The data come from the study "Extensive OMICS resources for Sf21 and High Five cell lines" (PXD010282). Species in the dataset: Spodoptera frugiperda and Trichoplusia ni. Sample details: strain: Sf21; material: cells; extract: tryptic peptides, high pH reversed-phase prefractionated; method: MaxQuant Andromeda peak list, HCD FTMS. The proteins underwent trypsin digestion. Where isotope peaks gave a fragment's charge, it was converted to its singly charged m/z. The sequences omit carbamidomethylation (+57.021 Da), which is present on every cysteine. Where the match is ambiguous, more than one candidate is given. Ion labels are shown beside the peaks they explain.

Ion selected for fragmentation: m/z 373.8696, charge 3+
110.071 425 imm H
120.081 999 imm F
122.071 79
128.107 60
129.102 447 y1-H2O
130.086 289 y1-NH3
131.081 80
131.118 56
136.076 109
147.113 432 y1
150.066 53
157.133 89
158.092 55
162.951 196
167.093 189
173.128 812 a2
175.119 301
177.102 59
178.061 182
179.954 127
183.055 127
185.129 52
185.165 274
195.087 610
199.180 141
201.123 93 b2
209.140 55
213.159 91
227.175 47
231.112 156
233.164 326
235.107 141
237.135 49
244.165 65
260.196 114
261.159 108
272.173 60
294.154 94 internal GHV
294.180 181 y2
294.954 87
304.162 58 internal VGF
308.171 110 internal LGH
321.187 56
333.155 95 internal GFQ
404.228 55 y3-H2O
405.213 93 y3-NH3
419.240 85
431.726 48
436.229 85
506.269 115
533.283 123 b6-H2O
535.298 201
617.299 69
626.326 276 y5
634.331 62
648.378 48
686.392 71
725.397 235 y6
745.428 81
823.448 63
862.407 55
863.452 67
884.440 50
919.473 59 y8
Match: SLGHVGFQFK, probability 99%
PTMs: none | Calculated monoisotopic mass: 1118.5873 Da | Error: -0.3 ppm | Explained intensity: 48% | Stretches of unproven order: S1-L2, G3-H4, G6-Q8